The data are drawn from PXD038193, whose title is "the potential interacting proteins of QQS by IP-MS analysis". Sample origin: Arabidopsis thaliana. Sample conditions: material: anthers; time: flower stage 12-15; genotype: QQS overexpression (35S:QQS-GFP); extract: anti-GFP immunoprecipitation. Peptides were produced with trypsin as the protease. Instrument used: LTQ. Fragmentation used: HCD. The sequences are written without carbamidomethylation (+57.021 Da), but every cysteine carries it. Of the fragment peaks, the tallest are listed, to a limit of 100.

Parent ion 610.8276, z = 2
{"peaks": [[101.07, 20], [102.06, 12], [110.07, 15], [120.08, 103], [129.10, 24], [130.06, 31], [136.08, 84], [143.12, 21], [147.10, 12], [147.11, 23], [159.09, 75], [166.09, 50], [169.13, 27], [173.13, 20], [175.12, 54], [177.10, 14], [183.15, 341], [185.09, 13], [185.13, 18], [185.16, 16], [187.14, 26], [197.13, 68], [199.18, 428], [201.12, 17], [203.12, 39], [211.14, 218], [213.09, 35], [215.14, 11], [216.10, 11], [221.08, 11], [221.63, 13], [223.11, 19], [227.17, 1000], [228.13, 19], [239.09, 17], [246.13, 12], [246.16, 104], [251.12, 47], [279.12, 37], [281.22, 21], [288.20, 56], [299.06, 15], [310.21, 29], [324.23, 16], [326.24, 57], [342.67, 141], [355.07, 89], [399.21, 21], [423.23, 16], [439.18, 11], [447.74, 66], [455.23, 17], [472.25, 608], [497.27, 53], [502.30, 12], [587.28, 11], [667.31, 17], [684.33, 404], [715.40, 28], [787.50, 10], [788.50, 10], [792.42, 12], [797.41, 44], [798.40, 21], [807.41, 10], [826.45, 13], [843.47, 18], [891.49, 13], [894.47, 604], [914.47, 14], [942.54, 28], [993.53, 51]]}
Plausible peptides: {"FMVQNVVDLR": 0.90}
Monoisotopic mass: 1219.6383 Da
Precursor error: +1.9 ppm
Backbone bonds with an ion: 6 of 9
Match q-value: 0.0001
Order taken from the database: F1-M2, N5-V6, V7-D8
Fragment ions: 175.12 = y1, 288.20 = y2, 502.30 = y4, 715.40 = y6, 843.47 = y7, 942.54 = y8, 279.12 = b2, 251.12 = a2, 101.07 = immonium Q, 120.08 = immonium F